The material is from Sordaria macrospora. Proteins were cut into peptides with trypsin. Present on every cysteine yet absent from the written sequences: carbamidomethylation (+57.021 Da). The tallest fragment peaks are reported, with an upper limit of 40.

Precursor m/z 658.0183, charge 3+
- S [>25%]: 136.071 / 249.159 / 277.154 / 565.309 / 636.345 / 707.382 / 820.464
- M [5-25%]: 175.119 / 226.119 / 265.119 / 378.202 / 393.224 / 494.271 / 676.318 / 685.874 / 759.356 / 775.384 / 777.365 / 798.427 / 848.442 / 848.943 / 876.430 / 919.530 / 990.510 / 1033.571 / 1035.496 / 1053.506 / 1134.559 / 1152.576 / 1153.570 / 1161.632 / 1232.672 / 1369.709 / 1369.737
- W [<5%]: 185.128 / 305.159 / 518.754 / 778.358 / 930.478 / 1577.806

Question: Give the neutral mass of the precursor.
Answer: 1971.033 Da, obtained as 3 × (m/z − 1.00728).

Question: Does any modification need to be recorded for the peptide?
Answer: The answer is no.

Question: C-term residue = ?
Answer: It is arginine (R).

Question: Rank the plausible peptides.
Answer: IYTPQHAQNVLAAATAFR
Estimated probability: 99%

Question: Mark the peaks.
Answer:
- y7, 707.382
- y8, 820.464
- y6, 636.345
- a2, 249.159
- b2, 277.154
- y5, 565.309
- y12, 1232.672
- y11, 1161.632
- y4, 494.271
- b9-H2O, 1035.496
- b9, 1053.506
- y10, 1033.571
- y13, 1369.737
- int PQHAQN, 676.318
- y9, 919.530
- b10 iso1, 1153.570
- b3, 378.202
- y1, 175.119
- b10-H2O, 1134.559
- b10, 1152.576
- y3, 393.224
- int YT, 265.119
- int PQ, 226.119
- y16²⁺, 848.442
- y15-NH3, 1577.806
- y2-NH3, 305.159
- int LA, 185.128

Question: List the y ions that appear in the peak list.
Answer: y1, y3, y4, y5, y6, y7, y8, y9, y10, y11, y12, y13 and y16.

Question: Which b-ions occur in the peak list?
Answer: b2, b3, b9 and b10.